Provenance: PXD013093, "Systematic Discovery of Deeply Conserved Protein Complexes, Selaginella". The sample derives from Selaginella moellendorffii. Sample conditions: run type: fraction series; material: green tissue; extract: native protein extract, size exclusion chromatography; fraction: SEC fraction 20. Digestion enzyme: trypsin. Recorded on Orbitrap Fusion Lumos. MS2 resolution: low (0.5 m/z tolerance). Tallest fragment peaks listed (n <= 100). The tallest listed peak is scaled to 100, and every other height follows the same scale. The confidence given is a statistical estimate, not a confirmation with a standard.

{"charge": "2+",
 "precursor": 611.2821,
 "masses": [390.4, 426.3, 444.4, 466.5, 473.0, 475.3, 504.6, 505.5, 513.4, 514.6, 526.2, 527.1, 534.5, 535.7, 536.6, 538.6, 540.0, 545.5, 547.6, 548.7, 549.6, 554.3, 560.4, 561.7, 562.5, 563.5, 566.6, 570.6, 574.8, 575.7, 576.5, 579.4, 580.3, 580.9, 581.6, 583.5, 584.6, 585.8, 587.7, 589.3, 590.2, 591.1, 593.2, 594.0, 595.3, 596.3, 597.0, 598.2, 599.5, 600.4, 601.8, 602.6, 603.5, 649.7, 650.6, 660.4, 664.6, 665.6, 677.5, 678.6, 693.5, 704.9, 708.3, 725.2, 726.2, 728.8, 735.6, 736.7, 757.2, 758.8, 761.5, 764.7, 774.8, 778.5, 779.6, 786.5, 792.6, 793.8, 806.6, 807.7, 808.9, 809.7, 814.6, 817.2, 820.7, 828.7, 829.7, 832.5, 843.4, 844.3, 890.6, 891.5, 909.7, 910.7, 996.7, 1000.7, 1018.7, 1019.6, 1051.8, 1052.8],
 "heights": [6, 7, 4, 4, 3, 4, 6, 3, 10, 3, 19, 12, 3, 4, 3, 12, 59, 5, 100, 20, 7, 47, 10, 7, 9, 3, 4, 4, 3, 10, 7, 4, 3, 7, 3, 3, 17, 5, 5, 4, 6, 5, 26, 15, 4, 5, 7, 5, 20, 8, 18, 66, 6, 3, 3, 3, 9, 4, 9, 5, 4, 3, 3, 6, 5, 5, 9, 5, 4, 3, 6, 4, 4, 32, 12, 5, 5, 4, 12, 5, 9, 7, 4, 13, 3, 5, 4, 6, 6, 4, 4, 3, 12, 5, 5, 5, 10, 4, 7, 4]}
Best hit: AGPSMTDTAWGK (99%)
Modified residues: none
Elemental formula: C52H80N14O18S
Error: +0.1 ppm
Residues the ladder does not order: A1-G2, T8-A9, G11-K12
Explained peaks:
mz,ion
547.6,y10++
602.6,prec-H2O++
778.5,y7
779.6,y7 13C
909.7,y8
1018.7,b10
677.5,y6
562.5,y5
426.3,b5-H2O
832.5,b9
390.4,y3
996.7,y9
910.7,y8 13C
678.6,y6 13C
1000.7,b10-H2O
814.6,b9-H2O
1019.6,b10 13C
563.5,y5 13C